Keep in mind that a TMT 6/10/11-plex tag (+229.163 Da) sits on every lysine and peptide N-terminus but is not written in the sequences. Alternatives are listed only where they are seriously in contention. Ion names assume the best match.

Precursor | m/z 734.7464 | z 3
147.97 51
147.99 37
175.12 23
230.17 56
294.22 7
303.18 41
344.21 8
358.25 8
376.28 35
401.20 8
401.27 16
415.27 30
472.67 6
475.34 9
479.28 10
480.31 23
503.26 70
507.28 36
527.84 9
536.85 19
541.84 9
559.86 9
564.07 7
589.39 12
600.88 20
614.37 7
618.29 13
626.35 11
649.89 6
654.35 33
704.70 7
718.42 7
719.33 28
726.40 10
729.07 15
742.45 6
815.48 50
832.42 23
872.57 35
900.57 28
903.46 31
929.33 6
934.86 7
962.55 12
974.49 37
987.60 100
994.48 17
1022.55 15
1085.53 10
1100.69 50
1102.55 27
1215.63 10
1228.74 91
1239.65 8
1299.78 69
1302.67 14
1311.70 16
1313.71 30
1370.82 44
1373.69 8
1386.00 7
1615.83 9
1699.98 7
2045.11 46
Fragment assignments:
- y1 +R, 175.12
- y2 +Q, 303.18
- y4 +AE, 503.26
- y5 +D, 618.29
- y6 +T, 719.33
- y7 +I, 832.42
- y8 +A, 903.46
- y9 +A, 974.49
- y10 +Q, 1102.55
- y11 +L, 1215.63
- y12 +S, 1302.67
- y13 +A, 1373.69
- b1^2 +K, 294.22
- b2^2 +Q, 358.25
- b3^2 +N, 415.27
- b4 +A, 900.57
- b5 +S, 987.60
- b6 +L, 1100.69
- b7 +Q, 1228.74
- b8 +A, 1299.78
- b9 +A, 1370.82
- b10^2 +I, 742.45
- b12 +TD, 1699.98
- y10-NH3, 1085.53
- b6-H2O^2, 541.84
- a4, 872.57
- parent-NH3^3, 729.07
- int(AITD), 401.20
- tag ion, 230.17
Proposed peptides:
#1 KQNASLQAAITDAEQR | 99%
Modified residues: only the fixed ones | Chemical formula: C87[13C]8H162N26[15N]2O31 | Mass error: +0.2 ppm | Intensity explained: 59% | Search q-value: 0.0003 | Precursor neutral mass: 2201.217 Da | Order not fixed by the main ion series: A13-E14

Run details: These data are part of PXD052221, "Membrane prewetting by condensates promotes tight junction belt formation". Species: Canis lupus familiaris. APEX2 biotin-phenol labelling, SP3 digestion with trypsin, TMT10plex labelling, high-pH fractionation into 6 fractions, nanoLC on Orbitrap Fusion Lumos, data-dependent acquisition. Proteolysis was carried out with trypsin. Note that the instrument was Orbitrap Fusion Lumos.